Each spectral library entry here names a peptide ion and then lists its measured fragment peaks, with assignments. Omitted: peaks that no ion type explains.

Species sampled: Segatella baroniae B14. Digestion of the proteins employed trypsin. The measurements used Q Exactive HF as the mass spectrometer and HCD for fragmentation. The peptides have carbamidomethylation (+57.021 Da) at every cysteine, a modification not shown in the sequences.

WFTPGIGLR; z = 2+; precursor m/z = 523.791
[86.097,42] immonium L/I
[120.081,46] immonium F
[159.092,37] immonium W
[175.119,10] y1
[306.160,43] a2
[306.694,18] y6^2
[334.154,18] b2
[345.223,7] y3
[348.213,9] y7-H2O^2
[421.748,5] y8-H2O^2
[435.202,10] b3
[458.310,6] y4
[612.382,100] y6
[713.430,60] y7
[860.498,28] y8
Certainty: 0.99

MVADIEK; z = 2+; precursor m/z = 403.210
[72.081,32] immonium V
[84.045,5] immonium E-H2O
[84.081,20] immonium K-NH3
[86.097,100] immonium L/I
[102.056,5] immonium E
[104.053,50] immonium M
[129.102,31] y1-H2O
[130.086,12] y1-NH3
[143.118,8] internal VA-CO
[147.113,23] y1
[171.113,14] internal VA
[201.124,13] internal DI-CO
[203.121,71] a2
[215.140,3] internal IE-CO
[229.118,6] internal DI
[231.116,9] b2
[243.135,3] internal IE
[258.145,17] y2-H2O
[276.155,15] y2
[286.139,8] internal VAD
[300.155,7] internal ADI
[371.231,4] y3-H2O
[389.239,11] y3
[429.197,3] internal ADIE
[504.268,5] y4
[575.303,28] y5
[674.372,11] y6
Certainty: 0.99

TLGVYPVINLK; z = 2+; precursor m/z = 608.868
[84.081,4] immonium K-NH3
[86.097,20] immonium L/I
[129.102,11] y1-H2O
[130.086,3] y1-NH3
[136.076,26] immonium Y
[147.113,7] y1
[187.144,100] a2
[197.128,6] b2-H2O
[215.139,29] b2
[228.134,3] internal IN
[254.149,2] b3-H2O
[260.197,3] y2
[270.180,2] internal LGV
[272.160,34] b3
[310.212,5] internal PVI
[320.160,2] internal GVY
[342.224,5] y6^2
[343.233,11] a4
[353.218,2] b4-H2O
[357.212,3] y3-NH3
[360.192,4] internal VYP
[371.228,5] b4
[374.239,13] y3
[423.757,3] y7^2
[424.255,10] internal PVIN
[473.276,2] internal YPVI
[487.324,13] y4
[516.282,4] b5-H2O
[537.342,6] internal PVINL
[586.393,3] y5
[666.418,3] y6-NH3
[683.445,43] y6
[846.508,27] y7
[945.577,3] y8
[1002.598,29] y9
Certainty: 0.99